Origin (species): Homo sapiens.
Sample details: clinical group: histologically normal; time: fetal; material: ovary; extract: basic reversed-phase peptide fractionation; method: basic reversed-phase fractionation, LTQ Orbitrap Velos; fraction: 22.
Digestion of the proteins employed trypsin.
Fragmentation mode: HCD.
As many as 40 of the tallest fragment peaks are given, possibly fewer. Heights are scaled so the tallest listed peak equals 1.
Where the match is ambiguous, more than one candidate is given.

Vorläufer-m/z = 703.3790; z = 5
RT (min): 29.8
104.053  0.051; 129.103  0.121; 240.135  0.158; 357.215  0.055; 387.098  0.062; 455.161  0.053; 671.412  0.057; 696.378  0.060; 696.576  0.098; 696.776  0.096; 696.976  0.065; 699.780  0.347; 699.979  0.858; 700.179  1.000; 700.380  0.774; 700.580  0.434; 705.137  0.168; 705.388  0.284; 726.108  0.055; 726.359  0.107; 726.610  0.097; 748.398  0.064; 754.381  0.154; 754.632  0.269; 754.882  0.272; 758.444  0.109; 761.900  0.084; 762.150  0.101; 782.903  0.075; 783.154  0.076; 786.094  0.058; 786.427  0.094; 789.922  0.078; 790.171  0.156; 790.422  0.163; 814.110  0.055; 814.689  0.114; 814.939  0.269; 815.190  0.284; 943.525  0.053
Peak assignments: 671.412 [y6]; 758.444 [y7 +S]; 943.525 [y9 +NA]; 748.398 [y20 3+]; 786.094 [y21 3+ +L]; 357.215 [b3 +EKV]; 129.103 [y1-H2O]; 240.135 [b2-H2O]; 699.780 [precursor-H2O 5+]; 699.979 [precursor-NH3 5+]; 104.053 [imm. M]; 700.179 [precursor-NH3 5+ iso1]; 700.380 [precursor-NH3 5+ iso2]; 700.580 [precursor-NH3 5+ iso3]; 786.427 [y21 3+ iso1]
What it could be:
* EKVISDKDLELLLDRSDLIDQMNASGPIKEK - toss-up
Neutral mass: 3511.859 Da